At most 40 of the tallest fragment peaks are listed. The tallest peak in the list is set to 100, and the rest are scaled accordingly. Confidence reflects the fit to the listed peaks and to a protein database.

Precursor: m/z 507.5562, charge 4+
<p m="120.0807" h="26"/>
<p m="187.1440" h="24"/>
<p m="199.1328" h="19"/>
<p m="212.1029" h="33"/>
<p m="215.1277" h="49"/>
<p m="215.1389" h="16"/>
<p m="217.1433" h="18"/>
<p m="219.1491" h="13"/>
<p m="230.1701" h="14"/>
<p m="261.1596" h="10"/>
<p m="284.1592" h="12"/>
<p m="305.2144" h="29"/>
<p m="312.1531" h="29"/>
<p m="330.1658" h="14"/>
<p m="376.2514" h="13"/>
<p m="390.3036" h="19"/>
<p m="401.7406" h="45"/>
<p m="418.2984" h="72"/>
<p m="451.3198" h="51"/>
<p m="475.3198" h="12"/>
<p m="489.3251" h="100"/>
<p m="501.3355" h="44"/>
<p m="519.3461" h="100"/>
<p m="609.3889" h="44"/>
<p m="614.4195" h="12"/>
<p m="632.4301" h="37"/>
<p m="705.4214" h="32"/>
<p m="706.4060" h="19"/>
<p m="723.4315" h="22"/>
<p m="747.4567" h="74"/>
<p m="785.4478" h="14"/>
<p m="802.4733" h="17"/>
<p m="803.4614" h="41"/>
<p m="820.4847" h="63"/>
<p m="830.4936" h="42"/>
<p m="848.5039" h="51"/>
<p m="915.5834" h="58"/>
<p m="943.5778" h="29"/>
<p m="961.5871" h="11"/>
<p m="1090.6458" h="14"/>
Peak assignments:
b2 519.3461
b4 747.4567
b1 418.2984
y5 820.4847
y1 451.3198
b5 848.5039
y5-H2O++ 401.7406
b2-H2O 501.3355
y3 609.3889
b5-H2O 830.4936
y5-NH3 803.4614
b3 632.4301
int PN 212.1029
y4-H2O 705.4214
intact tag 305.2144
int TLD-H2O 312.1531
b6-H2O 943.5778
Imm-F 120.0807
int TL-CO 187.1440
y4 723.4315
y4-NH3 706.4060
a1 390.3036
y5-H2O 802.4733
int TL 215.1389
int TLD 330.1658
b7-H2O 1090.6458
b3-H2O 614.4195
b6 961.5871
int IF 261.1596
ID: [TMTpro]-LTLDTIFVPNTGK[TMTpro] [99%]
Calculated monoisotopic mass: 2026.1960 Da
Explained intensity: 76%
Source protein: Non-selective voltage-gated ion channel VDAC3 (Vdac3, Q60931)
Order not shown by the fragments: F7-V8, T11-G12

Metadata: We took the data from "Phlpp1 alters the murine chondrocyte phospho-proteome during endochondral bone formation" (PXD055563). The sample was prepared from Mus musculus. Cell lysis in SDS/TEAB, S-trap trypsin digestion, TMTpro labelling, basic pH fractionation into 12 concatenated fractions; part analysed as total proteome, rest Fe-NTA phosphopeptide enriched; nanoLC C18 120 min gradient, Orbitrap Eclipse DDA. Digestion enzyme: trypsin.